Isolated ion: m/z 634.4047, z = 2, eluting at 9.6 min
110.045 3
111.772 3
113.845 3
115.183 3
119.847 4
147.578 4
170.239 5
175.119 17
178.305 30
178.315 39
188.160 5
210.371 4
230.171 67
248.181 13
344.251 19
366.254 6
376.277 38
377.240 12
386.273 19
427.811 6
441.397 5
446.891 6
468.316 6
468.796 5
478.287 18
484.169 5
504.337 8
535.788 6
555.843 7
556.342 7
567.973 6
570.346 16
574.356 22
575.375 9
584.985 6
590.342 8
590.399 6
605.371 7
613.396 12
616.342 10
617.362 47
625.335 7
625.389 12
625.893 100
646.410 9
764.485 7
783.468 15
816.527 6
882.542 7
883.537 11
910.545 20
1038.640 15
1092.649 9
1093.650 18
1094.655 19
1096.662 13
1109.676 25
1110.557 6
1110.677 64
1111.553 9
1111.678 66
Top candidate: (+229.16)-RVHAAQK(+229.16)
Probability correct: 99%
PTMs: a TMT 6/10/11-plex tag on the N-terminus and a TMT 6/10/11-plex tag on K7; Elemental formula: C50[13C]8H100N16[15N]2O13; Calculated mass: 1266.7926 Da; Error: +1.7 ppm; Cleavages seen: 6 of 6; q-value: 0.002; Measured neutral mass: 1266.795 Da; Residues the ladder does not order: none
Explained peaks:
376.277,y1
504.337,y2
575.375,y3
646.410,y4
783.468,y5
882.542,y6
386.273,b1
764.485,b5
468.316,b2-NH3
605.371,b3-NH3
625.893,parent-NH3^2
230.171,intact tag

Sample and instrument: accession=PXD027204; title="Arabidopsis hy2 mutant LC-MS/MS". Derived from Arabidopsis thaliana. Protein digestion was performed with trypsin. Data were collected with HCD fragmentation on Orbitrap Fusion Lumos.